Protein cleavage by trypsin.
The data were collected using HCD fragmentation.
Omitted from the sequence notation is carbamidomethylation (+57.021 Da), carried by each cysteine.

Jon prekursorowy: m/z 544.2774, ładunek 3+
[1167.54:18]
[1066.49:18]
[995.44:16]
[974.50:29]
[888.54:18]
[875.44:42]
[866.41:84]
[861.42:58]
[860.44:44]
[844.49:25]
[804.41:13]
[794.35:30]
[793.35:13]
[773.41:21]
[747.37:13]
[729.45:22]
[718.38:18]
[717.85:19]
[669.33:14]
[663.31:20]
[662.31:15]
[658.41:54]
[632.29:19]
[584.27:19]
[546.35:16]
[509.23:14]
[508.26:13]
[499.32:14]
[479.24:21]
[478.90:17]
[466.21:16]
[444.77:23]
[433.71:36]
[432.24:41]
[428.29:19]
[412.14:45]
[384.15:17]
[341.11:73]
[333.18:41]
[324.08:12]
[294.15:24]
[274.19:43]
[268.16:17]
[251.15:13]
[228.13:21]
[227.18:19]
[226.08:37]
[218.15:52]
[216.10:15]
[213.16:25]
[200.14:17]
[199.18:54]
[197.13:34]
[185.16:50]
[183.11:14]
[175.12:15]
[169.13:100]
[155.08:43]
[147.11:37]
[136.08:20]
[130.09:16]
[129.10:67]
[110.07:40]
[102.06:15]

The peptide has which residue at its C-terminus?
Arginine (R).

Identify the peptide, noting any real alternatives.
{"PVPGITAEPHDDNLR": 0.99}

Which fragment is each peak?
102.06 = imm E | 110.07 = imm H | 169.13 = a2 | 175.12 = y1 | 197.13 = b2 | 268.16 = internal PGI | 433.71 = y7^2 | 478.90 = y13^3 | 479.24 = y13^3 13C | 584.27 = y10^2 | 632.29 = y5 | 663.31 = b13-18^2 | 669.33 = y12^2 | 717.85 = y13^2 | 866.41 = y7 | 1066.49 = y9 | 1167.54 = y10